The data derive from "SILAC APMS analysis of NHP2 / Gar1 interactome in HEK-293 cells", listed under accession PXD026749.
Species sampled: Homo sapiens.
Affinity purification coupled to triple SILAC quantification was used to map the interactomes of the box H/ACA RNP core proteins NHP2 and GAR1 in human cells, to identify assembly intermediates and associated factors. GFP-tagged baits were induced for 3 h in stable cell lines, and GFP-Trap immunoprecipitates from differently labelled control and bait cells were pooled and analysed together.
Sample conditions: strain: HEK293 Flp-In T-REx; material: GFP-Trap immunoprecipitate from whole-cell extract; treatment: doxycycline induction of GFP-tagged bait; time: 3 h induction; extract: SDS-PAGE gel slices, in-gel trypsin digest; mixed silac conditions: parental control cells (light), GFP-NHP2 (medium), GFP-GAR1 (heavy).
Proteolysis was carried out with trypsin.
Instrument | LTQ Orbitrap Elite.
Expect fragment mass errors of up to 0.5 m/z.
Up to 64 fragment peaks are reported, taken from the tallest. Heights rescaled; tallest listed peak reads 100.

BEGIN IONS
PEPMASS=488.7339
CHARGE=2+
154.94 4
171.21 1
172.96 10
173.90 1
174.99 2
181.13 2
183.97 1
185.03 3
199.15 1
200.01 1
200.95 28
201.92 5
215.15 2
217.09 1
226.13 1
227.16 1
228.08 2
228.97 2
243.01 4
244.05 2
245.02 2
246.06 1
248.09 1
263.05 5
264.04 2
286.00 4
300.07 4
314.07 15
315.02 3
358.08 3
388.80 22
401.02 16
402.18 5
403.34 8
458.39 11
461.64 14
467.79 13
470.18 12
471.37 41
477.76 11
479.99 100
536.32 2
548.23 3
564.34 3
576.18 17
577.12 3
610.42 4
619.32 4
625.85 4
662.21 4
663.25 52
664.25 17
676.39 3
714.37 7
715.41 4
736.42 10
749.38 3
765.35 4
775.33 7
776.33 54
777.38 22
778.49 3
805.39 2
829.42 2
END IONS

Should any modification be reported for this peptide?
Modified: yes (a heavy SILAC label on R8).

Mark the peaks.
185.03 (y1), 300.07 (y2), 576.18 (y4), 663.25 (y5), 776.33 (y6), 388.80 (y6^2), 200.95 (b2), 314.07 (b3), 401.02 (b4), 548.23 (b5), 172.96 (a2), 286.00 (a3), 479.99 (prec-18^2), 402.18 (b4 isotope), 577.12 (y4 isotope), 664.25 (y5 isotope), 777.38 (y6 isotope)

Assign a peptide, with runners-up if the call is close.
AEISFEDR[Label:13C(6)15N(4)] (high)

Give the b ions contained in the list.
b2, b3, b4 and b5.

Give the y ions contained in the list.
y1, y2, y4, y5 and y6.

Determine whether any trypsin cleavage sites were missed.
It has none.